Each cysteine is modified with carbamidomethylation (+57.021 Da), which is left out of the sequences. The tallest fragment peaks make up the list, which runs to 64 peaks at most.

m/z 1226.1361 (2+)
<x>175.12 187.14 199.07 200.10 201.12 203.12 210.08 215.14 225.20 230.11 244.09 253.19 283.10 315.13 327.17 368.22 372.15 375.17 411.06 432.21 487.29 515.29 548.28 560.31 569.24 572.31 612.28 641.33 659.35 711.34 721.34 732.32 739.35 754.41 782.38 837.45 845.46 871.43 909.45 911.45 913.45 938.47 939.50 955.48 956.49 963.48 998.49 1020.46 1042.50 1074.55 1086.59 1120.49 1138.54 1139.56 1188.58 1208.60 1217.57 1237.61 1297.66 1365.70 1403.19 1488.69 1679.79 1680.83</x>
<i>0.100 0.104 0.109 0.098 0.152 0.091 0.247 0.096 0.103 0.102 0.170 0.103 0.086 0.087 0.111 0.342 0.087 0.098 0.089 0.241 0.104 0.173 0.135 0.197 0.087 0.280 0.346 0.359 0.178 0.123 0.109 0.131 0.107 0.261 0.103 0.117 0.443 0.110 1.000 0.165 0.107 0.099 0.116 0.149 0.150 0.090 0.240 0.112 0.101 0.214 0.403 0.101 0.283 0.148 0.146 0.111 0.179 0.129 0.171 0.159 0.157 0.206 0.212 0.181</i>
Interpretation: (+26)-LLDFGSLSNLQVTQPTVGM(ox)NFK
P(correct): 90%
Modified residues: an acetaldehyde adduct on the N-terminus and oxidation on M19
Mass error: +2.5 ppm
Matched intensity: 45%
Bonds covered: 11 of 21
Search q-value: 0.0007
Measured neutral mass: 2450.258 Da
Order not fixed by the main ion series: L1-L2, L7-L10, T13-Q14, P15-T16, G18-K22
What each peak is: 201.12 -> internal SL; 225.20 -> a2; 230.11 -> internal TQ; 253.19 -> b2; 327.17 -> internal TQP; 368.22 -> b3; 487.29 -> a4; 515.29 -> b4; 572.31 -> b5; 612.28 -> y5; 641.33 -> b6-H2O; 659.35 -> b6; 711.34 -> y6; 754.41 -> b7-H2O; 909.45 -> y8; 955.48 -> b9-H2O; 956.49 -> b9-NH3; 1086.59 -> b10; 1138.54 -> y10; 1237.61 -> y11; 1365.70 -> y12

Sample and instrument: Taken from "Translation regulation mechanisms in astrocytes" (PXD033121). Sample: Mus musculus. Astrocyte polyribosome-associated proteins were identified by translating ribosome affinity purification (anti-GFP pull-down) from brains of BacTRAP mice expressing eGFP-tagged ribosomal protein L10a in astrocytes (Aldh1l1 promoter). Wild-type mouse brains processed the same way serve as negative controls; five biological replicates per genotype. The digestion used trypsin. Acquisition: HCD on Q Exactive HF.